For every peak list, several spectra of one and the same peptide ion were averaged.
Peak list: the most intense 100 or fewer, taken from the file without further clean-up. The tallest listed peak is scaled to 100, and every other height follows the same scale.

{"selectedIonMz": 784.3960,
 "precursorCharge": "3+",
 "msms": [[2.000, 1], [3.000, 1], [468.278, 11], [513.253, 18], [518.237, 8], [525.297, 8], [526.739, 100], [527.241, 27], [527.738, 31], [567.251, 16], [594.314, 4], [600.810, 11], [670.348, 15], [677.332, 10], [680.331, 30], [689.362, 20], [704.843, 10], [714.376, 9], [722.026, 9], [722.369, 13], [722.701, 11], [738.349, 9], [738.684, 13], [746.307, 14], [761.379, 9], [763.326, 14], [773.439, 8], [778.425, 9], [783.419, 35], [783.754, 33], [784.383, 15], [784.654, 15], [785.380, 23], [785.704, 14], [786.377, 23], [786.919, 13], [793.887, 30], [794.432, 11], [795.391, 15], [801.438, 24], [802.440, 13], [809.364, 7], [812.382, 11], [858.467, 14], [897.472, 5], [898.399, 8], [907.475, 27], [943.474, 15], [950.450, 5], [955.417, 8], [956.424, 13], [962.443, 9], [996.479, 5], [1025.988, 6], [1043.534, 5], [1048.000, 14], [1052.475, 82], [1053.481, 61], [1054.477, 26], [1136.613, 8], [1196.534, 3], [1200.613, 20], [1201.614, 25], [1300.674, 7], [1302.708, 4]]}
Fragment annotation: b5 at 468.278 | y10-NH3++ at 518.237 | b6 at 525.297 | y10++ at 526.739 | y10++ isotope at 527.241 | y10++ 2nd isotope at 527.738 | y5 at 567.251 | b7-H2O at 670.348 | y6 at 680.331 | y14-H2O++ at 738.349 | a8 at 773.439 | prec+++ at 784.383 | b8 at 801.438 | b8 isotope at 802.440 | b9 at 858.467 | y8 at 898.399 | y9 at 955.417 | y10 at 1052.475 | y10 isotope at 1053.481 | y10 2nd isotope at 1054.477 | b12 at 1200.613 | b12 isotope at 1201.614
Best candidate: LGSPIGYLGLNDVPGSMLSSMSR (0.90)
Modified residues: none | Matched intensity: 51% | Order not fixed by the main ion series: L1-I5, Y7-L8, L10-D12, S16-M17, S19-R23

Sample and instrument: The sample originates from Zea mays. The spectra were recorded with CID fragmentation.